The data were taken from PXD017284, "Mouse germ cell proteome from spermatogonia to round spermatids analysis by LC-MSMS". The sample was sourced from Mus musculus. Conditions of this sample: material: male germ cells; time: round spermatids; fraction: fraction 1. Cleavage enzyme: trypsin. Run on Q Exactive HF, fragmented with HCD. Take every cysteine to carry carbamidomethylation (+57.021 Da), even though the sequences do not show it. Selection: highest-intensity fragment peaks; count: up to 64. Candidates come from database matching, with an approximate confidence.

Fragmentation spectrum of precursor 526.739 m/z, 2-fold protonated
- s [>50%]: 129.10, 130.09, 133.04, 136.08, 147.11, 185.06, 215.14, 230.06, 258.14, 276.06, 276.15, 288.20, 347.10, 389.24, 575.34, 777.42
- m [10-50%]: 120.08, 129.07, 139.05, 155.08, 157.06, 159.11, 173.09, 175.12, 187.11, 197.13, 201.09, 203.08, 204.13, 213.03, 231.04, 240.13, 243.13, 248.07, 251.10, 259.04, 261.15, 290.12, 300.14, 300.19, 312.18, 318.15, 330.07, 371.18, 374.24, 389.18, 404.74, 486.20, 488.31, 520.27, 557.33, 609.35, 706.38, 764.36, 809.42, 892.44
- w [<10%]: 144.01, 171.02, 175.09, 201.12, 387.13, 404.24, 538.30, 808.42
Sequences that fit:
1) CDAMSVLEK, 99%
Mods: only the fixed ones
Chemical formula: C42H73N11O16S2
Bonds covered: 8 of 8
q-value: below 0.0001
Protein match: Cytoplasmic dynein 1 light intermediate chain 2 (Dync1li2, Q6PDL0)
Protein's organism: Mus musculus
Order taken from the database: none
Labelled peaks: 129.10 = y1-H2O | 130.09 = y1-NH3 | 133.04 = a1 | 147.11 = y1 | 159.11 = int SV-CO | 175.09 = int AM-CO | 187.11 = int SV | 203.08 = int AM | 215.14 = int LE-CO | 243.13 = int LE | 248.07 = a2 | 258.14 = y2-H2O | 276.06 = b2 | 276.15 = y2 | 290.12 = int AMS | 300.14 = int MSV-H2O | 300.19 = int SVL | 318.15 = int MSV | 347.10 = b3 | 389.24 = y3 | 488.31 = y4 | 557.33 = y5-H2O | 575.34 = y5 | 706.38 = y6 | 777.42 = y7 | 892.44 = y8